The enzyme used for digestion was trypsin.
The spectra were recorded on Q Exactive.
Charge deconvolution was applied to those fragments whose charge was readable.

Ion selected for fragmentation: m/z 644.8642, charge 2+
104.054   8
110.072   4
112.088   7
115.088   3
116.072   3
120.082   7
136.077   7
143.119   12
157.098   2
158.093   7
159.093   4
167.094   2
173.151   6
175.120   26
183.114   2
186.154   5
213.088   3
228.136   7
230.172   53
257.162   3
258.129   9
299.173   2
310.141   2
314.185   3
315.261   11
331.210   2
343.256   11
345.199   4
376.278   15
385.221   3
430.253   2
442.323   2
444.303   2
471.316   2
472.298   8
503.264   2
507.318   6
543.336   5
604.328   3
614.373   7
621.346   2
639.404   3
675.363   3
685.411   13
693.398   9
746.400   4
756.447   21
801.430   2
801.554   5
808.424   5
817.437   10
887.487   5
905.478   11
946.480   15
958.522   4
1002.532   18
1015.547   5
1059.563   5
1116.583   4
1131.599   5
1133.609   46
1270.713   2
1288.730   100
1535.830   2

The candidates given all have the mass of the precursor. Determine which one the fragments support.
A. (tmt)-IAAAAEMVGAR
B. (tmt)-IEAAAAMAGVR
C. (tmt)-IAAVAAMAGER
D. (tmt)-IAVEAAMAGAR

B, which is (tmt)-IEAAAAMAGVR.

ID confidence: very high, 99%
Interpreted peaks: 175.120 [y1], 331.210 [y3], 604.328 [y6], 675.363 [y7], 746.400 [y8], 817.437 [y9], 946.480 [y10], 343.256 [b1], 472.298 [b2], 543.336 [b3], 614.373 [b4], 685.411 [b5], 756.447 [b6], 887.487 [b7], 958.522 [b8], 1015.547 [b9], 158.093 [y1-NH3], 257.162 [y2-NH3], 314.185 [y3-NH3], 385.221 [y4-NH3], 315.261 [a1], 444.303 [a2], 1288.730 [parent], 228.136 [internal AGV], 104.054 [Imm-M], 112.088 [Imm-R-NH3], 230.172 [intact tag]